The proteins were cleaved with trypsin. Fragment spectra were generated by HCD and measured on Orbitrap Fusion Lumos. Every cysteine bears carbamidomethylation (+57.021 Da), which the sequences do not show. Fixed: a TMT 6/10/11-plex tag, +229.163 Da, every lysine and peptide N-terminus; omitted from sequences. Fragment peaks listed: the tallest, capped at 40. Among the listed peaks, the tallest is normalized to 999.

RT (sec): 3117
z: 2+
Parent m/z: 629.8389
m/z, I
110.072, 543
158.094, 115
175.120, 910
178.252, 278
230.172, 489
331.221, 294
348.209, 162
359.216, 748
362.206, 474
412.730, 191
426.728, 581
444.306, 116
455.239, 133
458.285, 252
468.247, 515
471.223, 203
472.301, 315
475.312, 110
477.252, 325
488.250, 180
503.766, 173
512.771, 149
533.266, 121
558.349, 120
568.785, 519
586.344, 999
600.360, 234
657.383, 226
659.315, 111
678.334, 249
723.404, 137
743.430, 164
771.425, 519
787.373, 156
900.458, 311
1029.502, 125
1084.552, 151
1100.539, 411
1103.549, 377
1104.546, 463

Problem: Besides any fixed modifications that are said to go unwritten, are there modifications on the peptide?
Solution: No modification to report.

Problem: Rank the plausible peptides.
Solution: EIQGNPTDR
Certainty: very strong, 99%

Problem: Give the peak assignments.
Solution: 158.094 (y1-17), 175.120 (y1), 230.172 (whole tag), 331.221 (a1), 359.216 (b1), 444.306 (a2), 471.223 (y4-17), 472.301 (b2), 488.250 (y4), 600.360 (b3), 657.383 (b4), 659.315 (y6), 743.430 (a5), 771.425 (b5), 787.373 (y7), 900.458 (y8), 1084.552 (b8)